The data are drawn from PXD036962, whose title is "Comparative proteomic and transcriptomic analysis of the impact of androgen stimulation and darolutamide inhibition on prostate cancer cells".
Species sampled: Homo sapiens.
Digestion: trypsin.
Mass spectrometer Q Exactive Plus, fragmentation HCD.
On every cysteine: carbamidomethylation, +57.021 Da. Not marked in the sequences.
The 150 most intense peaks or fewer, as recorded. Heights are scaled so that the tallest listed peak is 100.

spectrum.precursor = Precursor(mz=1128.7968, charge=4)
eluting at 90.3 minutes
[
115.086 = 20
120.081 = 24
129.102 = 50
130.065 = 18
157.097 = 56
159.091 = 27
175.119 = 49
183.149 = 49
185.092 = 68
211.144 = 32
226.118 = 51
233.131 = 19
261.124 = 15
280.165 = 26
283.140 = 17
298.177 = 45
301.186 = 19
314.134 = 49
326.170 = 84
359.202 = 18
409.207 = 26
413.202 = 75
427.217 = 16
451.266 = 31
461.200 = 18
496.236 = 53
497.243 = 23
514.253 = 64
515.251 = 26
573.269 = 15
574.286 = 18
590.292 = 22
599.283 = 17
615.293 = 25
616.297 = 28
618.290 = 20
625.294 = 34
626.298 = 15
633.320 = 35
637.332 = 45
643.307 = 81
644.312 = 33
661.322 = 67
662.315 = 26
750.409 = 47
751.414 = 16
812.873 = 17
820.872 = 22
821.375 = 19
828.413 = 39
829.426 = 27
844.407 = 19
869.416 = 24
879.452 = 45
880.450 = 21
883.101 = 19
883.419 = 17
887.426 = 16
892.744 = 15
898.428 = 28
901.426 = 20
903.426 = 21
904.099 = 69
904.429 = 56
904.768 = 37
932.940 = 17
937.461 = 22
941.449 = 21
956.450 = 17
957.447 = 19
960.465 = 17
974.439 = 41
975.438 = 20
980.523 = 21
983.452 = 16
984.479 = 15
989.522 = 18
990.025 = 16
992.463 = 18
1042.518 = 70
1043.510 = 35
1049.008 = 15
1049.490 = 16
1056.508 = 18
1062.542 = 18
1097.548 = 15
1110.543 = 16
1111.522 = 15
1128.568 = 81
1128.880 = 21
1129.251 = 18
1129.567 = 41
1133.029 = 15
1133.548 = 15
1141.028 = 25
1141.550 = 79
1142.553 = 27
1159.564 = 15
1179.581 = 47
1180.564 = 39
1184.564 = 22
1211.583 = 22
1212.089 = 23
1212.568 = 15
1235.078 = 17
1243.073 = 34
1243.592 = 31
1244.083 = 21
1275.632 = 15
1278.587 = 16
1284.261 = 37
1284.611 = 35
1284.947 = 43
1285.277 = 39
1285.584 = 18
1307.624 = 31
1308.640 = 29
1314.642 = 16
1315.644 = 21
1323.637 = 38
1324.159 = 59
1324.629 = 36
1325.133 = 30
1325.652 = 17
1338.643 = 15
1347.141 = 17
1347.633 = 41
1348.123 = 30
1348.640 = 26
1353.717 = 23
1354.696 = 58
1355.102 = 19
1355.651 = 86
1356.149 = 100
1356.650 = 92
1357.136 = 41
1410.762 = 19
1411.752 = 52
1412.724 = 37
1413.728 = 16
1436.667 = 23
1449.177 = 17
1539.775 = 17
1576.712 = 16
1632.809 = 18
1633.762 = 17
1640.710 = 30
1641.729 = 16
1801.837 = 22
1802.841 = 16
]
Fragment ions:
175.119 y(1)
451.266 y(3)
637.332 y(5)
750.409 y(6)
879.452 y(7)
1042.518 y(8)
1179.581 y(9)
590.292 y(9)++
1307.624 y(10)
1436.667 y(11)
1640.710 y(13)
820.872 y(13)++
941.449 y(15)++
1141.028 y(19)++
1243.073 y(21)++
1355.651 y(23)++
904.099 y(23)+++
1284.261 y(33)+++
185.092 b(2)
298.177 b(3)
413.202 b(4)
514.253 b(5)
661.322 b(6)
974.439 b(9)
1184.564 b(11)
1801.837 b(16)
901.426 b(16)++
1315.644 b(24)++
1211.583 b(32)+++
932.940 y(15)-NH3++
983.452 y(16)-NH3++
1347.141 y(23)-NH3++
280.165 b(3)-H2O
496.236 b(5)-H2O
643.307 b(6)-H2O
956.450 b(9)-H2O
157.097 a(2)
633.320 a(6)
183.149 int(PI-CO)
211.144 int(PI)
226.118 int(PQ)
283.140 int(PQG)
314.134 int(PTD)
326.170 int(PID)
427.217 int(PIDT)
461.200 int(DTFP)
574.286 int(PIDTF)
120.081 immonium F
159.091 immonium W
497.243 b(5)-H2O isotope
515.251 b(5) isotope
644.312 b(6)-H2O isotope
751.414 y(6) isotope
821.375 y(13)++ isotope
880.450 y(7) isotope
904.429 y(23)+++ isotope
904.768 y(23)+++ 2nd isotope
957.447 b(9)-H2O isotope
975.438 b(9) isotope
1347.633 y(23)-NH3++ isotope
1348.123 y(23)-NH3++ 2nd isotope
1356.149 y(23)++ isotope
1356.650 y(23)++ 2nd isotope
1802.841 b(16) isotope
Peptide: SPIDTFPTDPIKESSWPQGFGQLTQLGM[Oxidation]EQHYELGEYIR picked at isotope +1
Reliability: 80%
Measured neutral mass: 4511.158 Da (M+1 peak)